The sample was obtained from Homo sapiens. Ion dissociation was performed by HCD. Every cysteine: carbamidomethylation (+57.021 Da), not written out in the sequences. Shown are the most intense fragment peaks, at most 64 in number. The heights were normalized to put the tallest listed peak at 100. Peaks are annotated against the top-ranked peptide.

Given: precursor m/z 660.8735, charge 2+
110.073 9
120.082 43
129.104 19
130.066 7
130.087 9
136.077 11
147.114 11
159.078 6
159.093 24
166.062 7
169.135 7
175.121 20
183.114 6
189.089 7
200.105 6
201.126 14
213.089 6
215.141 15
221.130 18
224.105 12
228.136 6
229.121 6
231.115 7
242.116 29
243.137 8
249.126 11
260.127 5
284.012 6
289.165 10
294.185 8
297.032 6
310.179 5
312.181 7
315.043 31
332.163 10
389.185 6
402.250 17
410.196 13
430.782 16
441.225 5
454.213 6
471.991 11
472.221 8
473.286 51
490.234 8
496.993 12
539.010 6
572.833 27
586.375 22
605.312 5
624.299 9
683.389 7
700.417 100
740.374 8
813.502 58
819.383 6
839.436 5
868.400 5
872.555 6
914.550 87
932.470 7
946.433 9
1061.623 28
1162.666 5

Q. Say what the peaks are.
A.
120.082,imm(F)
159.078,b2+
175.121,y1+
189.089,internal ST
215.141,internal TI
221.130,internal TF-CO
228.136,internal IN
231.115,internal TF-H2O
242.116,b3-H2O+
249.126,internal TF
260.127,b3+
289.165,y2+
389.185,b4-H2O+
402.250,y3+
473.286,y4+
490.234,b5-H2O+
572.833,y10-H2O++
586.375,y5+
683.389,y6-NH3+
700.417,y6+
813.502,y7+
914.550,y8+
1061.623,y9+
1162.666,y10+

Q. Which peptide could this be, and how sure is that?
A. {"ASTFTINIALNR": 0.99}

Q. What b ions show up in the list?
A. b2 and b3.

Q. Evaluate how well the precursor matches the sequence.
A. Calc. m/z 660.8672, error +9.6 ppm.

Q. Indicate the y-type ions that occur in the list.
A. y1, y2, y3, y4, y5, y6, y7, y8, y9 and y10.